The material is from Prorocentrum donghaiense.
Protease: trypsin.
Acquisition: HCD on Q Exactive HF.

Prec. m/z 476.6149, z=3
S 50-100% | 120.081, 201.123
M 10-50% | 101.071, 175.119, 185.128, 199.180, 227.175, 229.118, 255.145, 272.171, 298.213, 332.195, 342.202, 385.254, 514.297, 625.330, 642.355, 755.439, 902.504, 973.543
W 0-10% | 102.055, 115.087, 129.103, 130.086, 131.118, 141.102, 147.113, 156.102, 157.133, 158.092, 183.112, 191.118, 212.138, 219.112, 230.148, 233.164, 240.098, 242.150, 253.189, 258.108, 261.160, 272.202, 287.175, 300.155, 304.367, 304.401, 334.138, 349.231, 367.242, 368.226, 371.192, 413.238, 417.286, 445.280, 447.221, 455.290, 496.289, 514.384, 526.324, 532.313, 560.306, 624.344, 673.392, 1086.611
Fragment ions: 175.119 is y1 | 272.171 is y2 | 385.254 is y3 | 514.297 is y4 | 642.355 is y5 | 755.439 is y6 | 902.504 is y7 | 973.543 is y8 | 229.118 is b2 | 342.202 is b3 | 455.290 is b4 | 526.324 is b5 | 673.392 is b6 | 158.092 is y1-NH3 | 255.145 is y2-NH3 | 367.242 is y3-H2O | 368.226 is y3-NH3 | 496.289 is y4-H2O | 624.344 is y5-H2O | 625.330 is y5-NH3 | 201.123 is a2 | 157.133 is internal LA-CO | 185.128 is internal LA | 191.118 is internal AF-CO | 199.180 is internal LI-CO | 219.112 is internal AF | 227.175 is internal LI | 233.164 is internal FL-CO | 240.098 is internal QE-H2O | 242.150 is internal LQ | 258.108 is internal QE | 261.160 is internal FL | 298.213 is internal ILA | 332.195 is internal LAF | 371.192 is internal LQE | 445.280 is internal ILAF | 101.071 is immonium Q | 102.055 is immonium E | 120.081 is immonium F
Peptide candidates: {"DLILAFLQELPR": "99%"}
PTMs: none
Elemental formula: C67H110N16O18
Intensity explained: 90%
Bonds covered: 10 of 11
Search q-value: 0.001
Protein match: Uncharacterized protein (PCOR1329_LOCUS31574, A0ABN9SQ71)
Residues: 56-67
Neutral mass: 1426.823 Da
Order not fixed by the main ion series: D1-L2